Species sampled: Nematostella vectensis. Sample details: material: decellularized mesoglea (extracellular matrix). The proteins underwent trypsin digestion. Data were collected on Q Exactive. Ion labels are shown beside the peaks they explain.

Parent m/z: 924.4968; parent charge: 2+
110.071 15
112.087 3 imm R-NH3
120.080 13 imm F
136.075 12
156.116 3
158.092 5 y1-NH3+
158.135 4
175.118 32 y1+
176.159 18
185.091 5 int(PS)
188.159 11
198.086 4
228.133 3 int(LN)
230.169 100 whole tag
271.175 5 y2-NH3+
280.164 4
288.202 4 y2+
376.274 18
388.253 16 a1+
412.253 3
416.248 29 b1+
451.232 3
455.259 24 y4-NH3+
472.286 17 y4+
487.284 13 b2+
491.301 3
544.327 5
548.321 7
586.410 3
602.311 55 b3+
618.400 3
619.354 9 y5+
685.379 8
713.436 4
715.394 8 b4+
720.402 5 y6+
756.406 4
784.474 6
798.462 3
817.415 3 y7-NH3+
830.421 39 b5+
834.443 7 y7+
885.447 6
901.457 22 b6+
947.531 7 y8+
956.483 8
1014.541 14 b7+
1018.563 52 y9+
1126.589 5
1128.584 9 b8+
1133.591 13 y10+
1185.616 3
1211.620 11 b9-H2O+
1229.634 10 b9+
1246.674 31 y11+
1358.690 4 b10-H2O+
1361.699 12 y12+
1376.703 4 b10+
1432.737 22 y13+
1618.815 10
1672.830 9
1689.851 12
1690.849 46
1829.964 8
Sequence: (tmt)-WADIDALNTFPSLR
Confidence in the match: very strong, 99%
PTMs: a TMT 6/10/11-plex tag on the N-terminus
Elemental formula: C82[13C]4H131N20[15N]O24
Monoisotopic mass: 1846.9780 Da
Error: +0.5 ppm
Explained intensity: 71%
Source protein: Ubiquitin-like domain-containing protein (NEMVEDRAFT_v1g193641, A7SUE6)
Organism: Nematostella vectensis
Observed mass: 1846.979 Da
Order not shown by the fragments: P11-S12